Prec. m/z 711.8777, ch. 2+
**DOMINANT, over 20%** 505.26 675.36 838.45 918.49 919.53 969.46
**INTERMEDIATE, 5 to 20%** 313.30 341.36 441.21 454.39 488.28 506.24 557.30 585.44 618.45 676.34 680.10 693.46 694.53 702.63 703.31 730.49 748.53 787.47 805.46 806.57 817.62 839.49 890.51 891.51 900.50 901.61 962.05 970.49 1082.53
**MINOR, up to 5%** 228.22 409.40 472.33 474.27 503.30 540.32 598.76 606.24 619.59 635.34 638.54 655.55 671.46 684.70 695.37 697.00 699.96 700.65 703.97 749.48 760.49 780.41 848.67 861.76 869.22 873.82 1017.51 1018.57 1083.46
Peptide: IGGLLMYGIPNM(+15.99)K
Estimated confidence: very high
Could also be: nothing close
Precursor mass error: -0.2 ppm; Bond coverage: 7 of 12; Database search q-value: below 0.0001; Precursor neutral mass: 1421.741 Da; Residues whose order the peaks leave open: I1-G3, P10-K13
Ions assigned:
ion	m/z
y4	505.26
y5 +I	618.45
y6 +G	675.36
y7 +Y	838.45
y8 +M	969.46
y9 +L	1082.53
b3 +IGG	228.22
b4 +L	341.36
b5 +L	454.39
b6 +M	585.44
b7 +Y	748.53
b8 +G	805.46
b9 +I	918.49
y4-17	488.28
b7-18	730.49
b8-18	787.47
b9-18	900.50
a4	313.30
a9	890.51
y4 isotope	506.24
y5 isotope	619.59
y6 isotope	676.34
b7 isotope	749.48
b8 isotope	806.57
y7 isotope	839.49
b9-18 isotope	901.61
b9 isotope	919.53
y8 isotope	970.49
y9 isotope	1083.46

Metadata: Species in the dataset: Bathymodiolus thermophilus and Bathymodiolus azoricus. The sample: material: gill tissue. Enzymatic digestion was performed using trypsin. Fragments were measured at unit resolution, so match them within 0.5 m/z.